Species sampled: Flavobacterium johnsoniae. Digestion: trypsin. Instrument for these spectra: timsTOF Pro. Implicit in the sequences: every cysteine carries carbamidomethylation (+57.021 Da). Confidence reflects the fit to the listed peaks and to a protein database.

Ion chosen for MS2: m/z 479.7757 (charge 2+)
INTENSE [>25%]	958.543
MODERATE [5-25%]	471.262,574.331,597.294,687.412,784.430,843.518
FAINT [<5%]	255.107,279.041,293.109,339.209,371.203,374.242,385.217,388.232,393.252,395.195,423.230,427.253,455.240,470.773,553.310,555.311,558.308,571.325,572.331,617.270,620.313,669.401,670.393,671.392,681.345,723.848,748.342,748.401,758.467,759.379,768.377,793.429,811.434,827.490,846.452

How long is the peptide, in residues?
It has 8 residues.

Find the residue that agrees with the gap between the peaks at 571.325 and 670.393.
For a gap of 99.068, the match is valine (V), with residue mass 99.068.

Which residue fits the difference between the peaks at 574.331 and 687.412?
Between the peaks lies a gap of 113.081, matching leucine or isoleucine (L/I), for which the residue mass is 113.084.

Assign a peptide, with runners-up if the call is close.
DRLVSVNR [99%]

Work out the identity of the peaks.
255.107 is b2-NH3, 371.203 is y3-NH3, 385.217 is b3, 388.232 is y3, 470.773 is prec-H2O 2+, 471.262 is prec-NH3 2+, 553.310 is b5-H2O, 571.325 is b5, 574.331 is y5, 669.401 is y6-H2O, 670.393 is b6, 687.412 is y6, 784.430 is b7, 843.518 is y7, 958.543 is prec

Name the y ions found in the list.
y3, y5, y6 and y7.

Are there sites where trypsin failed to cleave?
1 left uncut: after R2.

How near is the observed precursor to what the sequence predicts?
That is an error of +1.3 ppm, since the calculated m/z is 479.7751.